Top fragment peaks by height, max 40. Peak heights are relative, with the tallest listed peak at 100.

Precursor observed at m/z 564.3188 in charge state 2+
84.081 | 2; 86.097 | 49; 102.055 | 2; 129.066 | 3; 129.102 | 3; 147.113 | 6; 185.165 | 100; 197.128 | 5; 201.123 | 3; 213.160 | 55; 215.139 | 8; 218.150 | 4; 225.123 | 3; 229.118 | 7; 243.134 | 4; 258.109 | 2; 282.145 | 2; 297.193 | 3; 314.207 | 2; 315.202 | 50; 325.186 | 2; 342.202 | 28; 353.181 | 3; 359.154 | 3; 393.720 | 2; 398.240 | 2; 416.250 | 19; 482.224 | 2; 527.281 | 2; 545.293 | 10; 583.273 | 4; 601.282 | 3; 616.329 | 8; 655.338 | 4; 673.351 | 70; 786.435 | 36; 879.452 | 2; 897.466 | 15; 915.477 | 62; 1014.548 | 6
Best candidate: LVELGAETPAK 0.99
PTMs: none; Chemical formula: C50H86N12O17; Theoretical neutral mass: 1126.6234 Da; Precursor mass error: -0.3 ppm; Backbone bonds with an ion: 10 of 10; Precursor neutral mass: 1126.623 Da
Assignments:
a(2): 185.17
y(7): 673.35
y(9): 915.48
b(2): 213.16
y(3): 315.20
L/I immonium: 86.10
y(8): 786.44
b(3): 342.20
y(4): 416.25
y(9)-18: 897.47
y(5): 545.29
y(6): 616.33
internal EL-28: 215.14
internal VE: 229.12
y(10): 1014.55
y(1): 147.11
internal EL: 243.13
y(7)-18: 655.34
y(2): 218.15
y(3)-18: 297.19
internal GA: 129.07
y(1)-18: 129.10
internal EL-18: 225.12
y(2)-17: 201.12
internal GAET: 359.15
E immonium: 102.06
y(5)-18: 527.28
internal GAE: 258.11
a(3): 314.21
y(4)-18: 398.24
y(8)^2: 393.72
K-17 immonium: 84.08

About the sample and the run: Sample origin: Nitrososphaera viennensis EN76. Recorded for this sample: strain: EN76; material: membrane fraction; medium: freshwater medium with ammonium chloride and pyruvate; setting: continuous bioreactor culture; extract: n-dodecyl-beta-D-maltoside solubilised membrane proteins, gel bands. enzyme=trypsin. Mass spectrometer: Q Exactive HF. Where isotope peaks gave a fragment's charge, it was converted to its singly charged m/z.